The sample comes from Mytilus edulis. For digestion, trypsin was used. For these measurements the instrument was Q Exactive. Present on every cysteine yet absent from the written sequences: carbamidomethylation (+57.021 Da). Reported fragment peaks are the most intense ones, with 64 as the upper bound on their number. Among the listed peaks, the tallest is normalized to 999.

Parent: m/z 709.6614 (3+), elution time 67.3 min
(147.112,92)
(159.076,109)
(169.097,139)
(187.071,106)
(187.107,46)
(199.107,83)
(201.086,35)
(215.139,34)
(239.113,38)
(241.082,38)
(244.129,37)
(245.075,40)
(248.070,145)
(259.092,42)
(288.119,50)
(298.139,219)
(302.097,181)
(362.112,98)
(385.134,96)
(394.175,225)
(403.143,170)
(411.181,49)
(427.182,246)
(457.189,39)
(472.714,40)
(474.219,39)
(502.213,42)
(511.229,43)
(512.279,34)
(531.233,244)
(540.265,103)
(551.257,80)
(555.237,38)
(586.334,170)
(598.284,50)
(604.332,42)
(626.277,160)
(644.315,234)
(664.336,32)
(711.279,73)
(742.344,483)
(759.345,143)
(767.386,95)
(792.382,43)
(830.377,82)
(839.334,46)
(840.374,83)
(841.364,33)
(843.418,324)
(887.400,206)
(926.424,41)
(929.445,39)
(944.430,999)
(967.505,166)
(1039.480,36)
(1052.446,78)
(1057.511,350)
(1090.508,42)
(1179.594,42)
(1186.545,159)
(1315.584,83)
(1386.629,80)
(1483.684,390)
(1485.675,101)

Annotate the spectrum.
147.112 (y1+), 394.175 (y3+), 531.233 (y4+), 644.315 (y5+), 759.345 (y6+), 830.377 (y7+), 887.400 (y8+), 944.430 (y9+), 472.714 (y9++), 1057.511 (y10+), 1186.545 (y11+), 1315.584 (y12+), 1386.629 (y13+), 742.344 (y14++), 244.129 (b3+), 926.424 (y9-H2O+), 1039.480 (y10-H2O+), 840.374 (y16-H2O++), 626.277 (b7-H2O+), 1052.446 (b11-H2O+), 159.076 (internal TG), 169.097 (internal PA), 187.071 (internal GE), 201.086 (internal AE), 241.082 (internal EE-H2O), 245.075 (internal ED), 248.070 (internal CS), 259.092 (internal EE), 288.119 (internal TGE), 298.139 (internal PAE), 302.097 (internal GED), 403.143 (internal TGED), 411.181 (internal LHC), 427.182 (internal PAEE), 540.265 (internal PAEEL)

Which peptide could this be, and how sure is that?
AATGEDVPAEELGGADLHCSK, 0.99

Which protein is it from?
methylcrotonoyl-CoA carboxylase (MEDL_20769, A0A8S3RI43), residues 251 to 271; it is shared, with other genes numbering 1.